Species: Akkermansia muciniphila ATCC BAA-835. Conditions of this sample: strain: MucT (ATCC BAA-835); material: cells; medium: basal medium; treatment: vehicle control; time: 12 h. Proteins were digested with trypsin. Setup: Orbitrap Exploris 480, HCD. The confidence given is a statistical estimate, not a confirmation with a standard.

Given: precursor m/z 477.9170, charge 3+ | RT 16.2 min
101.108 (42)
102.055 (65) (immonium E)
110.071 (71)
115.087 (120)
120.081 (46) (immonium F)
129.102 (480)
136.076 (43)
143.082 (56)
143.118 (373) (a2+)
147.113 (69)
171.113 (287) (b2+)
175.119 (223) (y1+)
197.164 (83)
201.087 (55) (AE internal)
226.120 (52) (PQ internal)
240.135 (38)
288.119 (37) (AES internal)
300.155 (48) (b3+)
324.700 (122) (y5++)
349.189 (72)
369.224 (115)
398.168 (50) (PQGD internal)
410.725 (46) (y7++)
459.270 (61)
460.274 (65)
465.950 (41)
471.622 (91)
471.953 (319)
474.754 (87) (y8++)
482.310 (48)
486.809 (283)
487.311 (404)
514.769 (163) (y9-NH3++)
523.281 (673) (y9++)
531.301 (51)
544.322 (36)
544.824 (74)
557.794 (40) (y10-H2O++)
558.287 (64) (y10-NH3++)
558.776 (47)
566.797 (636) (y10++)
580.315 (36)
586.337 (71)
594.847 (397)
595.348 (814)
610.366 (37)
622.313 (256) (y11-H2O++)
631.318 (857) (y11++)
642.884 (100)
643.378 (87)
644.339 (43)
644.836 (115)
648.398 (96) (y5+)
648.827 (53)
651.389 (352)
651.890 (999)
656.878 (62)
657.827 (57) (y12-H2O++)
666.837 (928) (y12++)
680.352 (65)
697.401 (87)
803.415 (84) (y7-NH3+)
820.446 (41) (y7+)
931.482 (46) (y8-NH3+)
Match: VAESPQGDAVRFR
Confidence: 0.99
Competing matches: nothing close
Bond coverage: 8 of 12
From protein: KH domain protein (Amuc_1820, B2UN27)
Location: 30-42
Residues the ladder does not order: G7-D8, A9-F12